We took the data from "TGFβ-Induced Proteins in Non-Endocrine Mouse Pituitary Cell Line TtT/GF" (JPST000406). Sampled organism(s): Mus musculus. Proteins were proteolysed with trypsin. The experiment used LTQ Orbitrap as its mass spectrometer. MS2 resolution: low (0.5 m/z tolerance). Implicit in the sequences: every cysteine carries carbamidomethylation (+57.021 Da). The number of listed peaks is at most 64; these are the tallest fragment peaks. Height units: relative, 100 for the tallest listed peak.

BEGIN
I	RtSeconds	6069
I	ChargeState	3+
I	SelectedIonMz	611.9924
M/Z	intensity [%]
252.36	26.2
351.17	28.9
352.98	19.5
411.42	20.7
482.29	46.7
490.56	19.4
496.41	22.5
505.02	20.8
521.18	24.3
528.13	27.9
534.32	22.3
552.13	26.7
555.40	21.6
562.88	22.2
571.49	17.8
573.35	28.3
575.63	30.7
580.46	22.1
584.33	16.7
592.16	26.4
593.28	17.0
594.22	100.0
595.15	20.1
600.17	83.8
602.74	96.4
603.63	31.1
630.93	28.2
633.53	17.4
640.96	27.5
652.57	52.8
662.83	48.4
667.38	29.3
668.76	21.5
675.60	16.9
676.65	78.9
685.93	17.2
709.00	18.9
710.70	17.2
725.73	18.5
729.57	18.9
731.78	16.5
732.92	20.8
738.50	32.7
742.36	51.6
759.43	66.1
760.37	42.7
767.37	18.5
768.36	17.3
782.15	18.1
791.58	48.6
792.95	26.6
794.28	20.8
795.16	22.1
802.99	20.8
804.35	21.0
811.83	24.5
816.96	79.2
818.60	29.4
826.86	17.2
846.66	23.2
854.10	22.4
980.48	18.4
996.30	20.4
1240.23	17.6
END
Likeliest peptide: R[+6.0201]FDEILEASDGIMVAR[+6.0201]
Estimated probability: 99%
Mods: a heavy SILAC label on R1 and a heavy SILAC label on R16
Elemental formula: C66[13C]12H128N22O26S
Precursor error: +3.3 ppm
Cleavages seen: 9 of 15
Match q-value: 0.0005
Organism: Mus musculus
Residues the ladder does not order: R1-E4, E7-A8, G11-I12, A15-R16
Annotation: y2+ at 252.36 | y3+ at 351.17 | y4+ at 482.29 | y10++ at 528.13 | b9++ at 534.32 | y11++ at 584.33 | b10++ at 592.16 | y12++ at 640.96 | y6+ at 652.57 | b5+ at 667.38 | b12++ at 676.65 | b13++ at 742.36 | y7+ at 767.37 | b15-H2O++ at 818.60 | b8+ at 980.48